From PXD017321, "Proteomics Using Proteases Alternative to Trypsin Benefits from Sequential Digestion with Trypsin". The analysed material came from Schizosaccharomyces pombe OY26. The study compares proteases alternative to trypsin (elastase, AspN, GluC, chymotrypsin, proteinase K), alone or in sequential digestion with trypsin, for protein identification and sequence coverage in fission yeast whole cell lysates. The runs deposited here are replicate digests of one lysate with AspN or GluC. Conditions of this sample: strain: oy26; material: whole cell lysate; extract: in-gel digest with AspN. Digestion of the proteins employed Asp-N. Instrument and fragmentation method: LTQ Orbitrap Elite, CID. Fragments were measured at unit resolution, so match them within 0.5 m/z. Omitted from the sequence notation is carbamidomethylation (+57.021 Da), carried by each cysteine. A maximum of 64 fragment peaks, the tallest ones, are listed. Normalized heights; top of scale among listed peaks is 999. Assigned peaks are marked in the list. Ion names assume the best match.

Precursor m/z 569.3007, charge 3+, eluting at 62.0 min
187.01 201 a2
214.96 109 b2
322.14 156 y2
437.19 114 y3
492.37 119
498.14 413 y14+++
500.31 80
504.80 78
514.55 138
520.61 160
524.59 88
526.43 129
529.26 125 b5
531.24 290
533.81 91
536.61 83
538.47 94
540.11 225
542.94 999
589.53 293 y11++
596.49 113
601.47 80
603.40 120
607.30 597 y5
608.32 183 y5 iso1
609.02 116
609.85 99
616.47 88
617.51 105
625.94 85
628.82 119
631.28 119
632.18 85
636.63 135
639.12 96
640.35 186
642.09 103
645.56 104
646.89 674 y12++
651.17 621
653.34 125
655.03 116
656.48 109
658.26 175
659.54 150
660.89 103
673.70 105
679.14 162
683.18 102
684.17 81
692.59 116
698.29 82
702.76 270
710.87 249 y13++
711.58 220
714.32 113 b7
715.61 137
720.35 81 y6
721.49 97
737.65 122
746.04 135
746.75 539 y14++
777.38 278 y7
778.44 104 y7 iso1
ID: DVAKN(+0.98)GKSQGLGLDRF
ID confidence: secure, 98%
Modifications: deamidation on N5
Chemical formula: C73H120N22O25
Mass error: +0.5 ppm
Matched intensity: 36%
Organism: Schizosaccharomyces pombe
Precursor neutral mass: 1704.880 Da
Order not shown by the fragments: D1-V2, G6-K7, S8-Q9, G12-L13, R15-F16